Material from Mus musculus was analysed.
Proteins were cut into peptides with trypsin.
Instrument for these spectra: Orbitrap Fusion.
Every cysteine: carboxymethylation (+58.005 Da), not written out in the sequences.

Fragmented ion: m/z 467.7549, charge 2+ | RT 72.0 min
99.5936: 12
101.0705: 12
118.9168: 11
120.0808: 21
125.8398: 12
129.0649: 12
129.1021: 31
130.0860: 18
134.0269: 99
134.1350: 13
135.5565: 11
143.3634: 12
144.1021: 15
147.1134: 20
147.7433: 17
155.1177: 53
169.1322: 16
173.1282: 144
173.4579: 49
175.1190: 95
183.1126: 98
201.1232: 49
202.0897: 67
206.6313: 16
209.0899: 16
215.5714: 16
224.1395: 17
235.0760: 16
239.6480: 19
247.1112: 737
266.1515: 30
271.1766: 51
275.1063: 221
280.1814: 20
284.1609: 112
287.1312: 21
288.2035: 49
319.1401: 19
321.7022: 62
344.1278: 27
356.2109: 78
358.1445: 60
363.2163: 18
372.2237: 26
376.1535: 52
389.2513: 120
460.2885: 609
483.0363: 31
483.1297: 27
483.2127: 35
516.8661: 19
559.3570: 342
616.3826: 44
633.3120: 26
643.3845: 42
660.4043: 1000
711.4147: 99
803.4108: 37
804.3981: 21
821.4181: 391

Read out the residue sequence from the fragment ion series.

The neutral mass calculated from the precursor m/z 467.7549 and charge 2+ is 933.495 Da.

Beginning at water plus a proton (19.018), read the y ions from the C-terminus:
y1 175.1190: +156.1012 = R
y2 288.2035: +113.0845 = L/I
y3 389.2513: +101.0478 = T
y4 460.2885: +71.0372 = A
y5 559.3570: +99.0685 = V
y6 660.4043: +101.0473 = T
y7 821.4181: +161.0138 = C(+58.01)
Taking the last y ion from MH+ leaves 113.08 = L/I

b series (read from the N-terminus; start 1.007, a proton):
b2 275.1063: +274.0990 = possibly C(+58.01) + L/I, or H + H
b3 376.1535: +101.0472 = T

LCTVATLR, calculated mass 933.495 Da, is the peptide that was matched. Telling L from I takes more than these masses.

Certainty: very strong, 99%
Labelled peaks: 660.4043 y6, 247.1112 a2, 460.2885 y4, 821.4181 y7, 559.3570 y5, 275.1063 b2, 173.1282 internal TV-CO, 389.2513 y3, 183.1126 internal TV-H2O, 175.1190 y1, 321.7022 y6-H2O 2+, 358.1445 b3-H2O, 376.1535 b3, 271.1766 y2-NH3, 201.1232 internal TV, 288.2035 y2, 643.3845 y6-NH3, 803.4108 y7-H2O, 372.2237 y3-NH3, 804.3981 y7-NH3, 280.1814 y5 2+